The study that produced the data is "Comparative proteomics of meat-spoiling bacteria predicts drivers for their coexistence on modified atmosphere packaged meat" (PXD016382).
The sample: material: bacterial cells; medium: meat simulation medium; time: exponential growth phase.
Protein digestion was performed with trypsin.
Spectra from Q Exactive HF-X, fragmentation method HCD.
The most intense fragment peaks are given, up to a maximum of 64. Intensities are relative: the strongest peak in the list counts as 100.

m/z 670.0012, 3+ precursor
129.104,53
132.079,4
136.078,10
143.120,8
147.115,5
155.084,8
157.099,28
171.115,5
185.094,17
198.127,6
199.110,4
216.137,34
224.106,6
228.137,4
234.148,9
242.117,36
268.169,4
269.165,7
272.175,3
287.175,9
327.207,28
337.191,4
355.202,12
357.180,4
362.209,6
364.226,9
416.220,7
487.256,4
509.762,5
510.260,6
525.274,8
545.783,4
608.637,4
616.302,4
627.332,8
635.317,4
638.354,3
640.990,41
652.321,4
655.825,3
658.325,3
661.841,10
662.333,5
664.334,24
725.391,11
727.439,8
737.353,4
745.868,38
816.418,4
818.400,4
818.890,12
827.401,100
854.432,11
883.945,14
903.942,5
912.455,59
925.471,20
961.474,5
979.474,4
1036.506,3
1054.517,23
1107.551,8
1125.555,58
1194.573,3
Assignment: SPGIYYNQENDKNGRPR
Confidence: probable
Competing matches: none
PTMs: none | Chemical formula: C85H130N28O29 | Error: +12.9 ppm | Intensity explained: 57% | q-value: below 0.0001 | Stretches of unproven order: N7-D11, K12-R15, P16-R17
Fragment matches: {"272.175": "y2", "727.439": "y6", "364.226": "y6^2", "664.334": "y11^2", "745.868": "y12^2", "827.401": "y13^2", "883.945": "y14^2", "912.455": "y15^2", "608.637": "y15^3", "640.990": "y16^3", "185.094": "b2", "242.117": "b3", "355.202": "b4", "655.825": "y11-NH3^2", "737.353": "y12-NH3^2", "818.400": "y13-H2O^2", "818.890": "y13-NH3^2", "903.942": "y15-NH3^2", "224.106": "b3-H2O", "337.191": "b4-H2O", "157.099": "a2", "327.207": "a4", "143.120": "int GI-CO", "155.084": "int PG", "171.115": "int GI", "268.169": "int PGI", "136.078": "Imm-Y"}